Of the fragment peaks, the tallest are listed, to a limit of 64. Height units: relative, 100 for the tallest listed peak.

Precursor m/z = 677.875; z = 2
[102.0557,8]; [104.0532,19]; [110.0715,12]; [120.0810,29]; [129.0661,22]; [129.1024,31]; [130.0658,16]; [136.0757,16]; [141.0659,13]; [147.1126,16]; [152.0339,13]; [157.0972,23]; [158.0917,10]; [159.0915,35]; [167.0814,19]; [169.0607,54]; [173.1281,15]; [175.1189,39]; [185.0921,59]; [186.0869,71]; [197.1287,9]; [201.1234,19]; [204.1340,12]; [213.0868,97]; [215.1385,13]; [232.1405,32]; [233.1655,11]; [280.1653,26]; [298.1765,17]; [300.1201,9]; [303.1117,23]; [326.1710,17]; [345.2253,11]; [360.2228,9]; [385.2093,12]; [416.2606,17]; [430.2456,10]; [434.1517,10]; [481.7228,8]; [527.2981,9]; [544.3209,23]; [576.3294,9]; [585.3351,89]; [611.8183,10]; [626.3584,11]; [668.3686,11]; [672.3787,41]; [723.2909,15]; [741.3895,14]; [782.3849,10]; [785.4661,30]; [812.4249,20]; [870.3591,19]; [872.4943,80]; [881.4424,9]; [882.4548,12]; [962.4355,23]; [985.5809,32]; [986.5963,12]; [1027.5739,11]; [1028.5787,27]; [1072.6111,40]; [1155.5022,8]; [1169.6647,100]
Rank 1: GQPSLSLQQALGR
Reliability: 99%
Next best: -
Elemental formula: C57H99N19O19
Theoretical neutral mass: 1353.7365 Da
Backbone bonds with an ion: 11 of 12
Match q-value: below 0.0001
From protein: Uncharacterized protein (MXAN_6116, Q1CZC2)
Residues: 102-114
Observed mass: 1353.735 Da
Order not fixed by the main ion series: G1-Q2
Fragment annotation: 157.10: int(PS-CO), 158.09: a2, 167.08: int(PS-H2O), 169.06: b2-NH3, 173.13: int(SL-CO), 175.12: y1, 185.09: int(PS), 186.09: b2, 201.12: int(SL), 232.14: y2, 280.17: int(PSL-H2O), 298.18: int(PSL), 345.23: y3, 385.21: int(PSLS), 416.26: y4, 527.30: y5-NH3, 544.32: y5, 576.33: y11-H2O^2, 585.34: y11^2, 672.38: y6, 785.47: y7, 872.49: y8, 985.58: y9, 1072.61: y10, 1169.66: y11

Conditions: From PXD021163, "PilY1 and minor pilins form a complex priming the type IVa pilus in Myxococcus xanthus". The sample was taken from Myxococcus xanthus DK 1622. Recorded for this sample: strain: DK1622 derivative. Protein cleavage by trypsin. Note that the instrument was Q Exactive.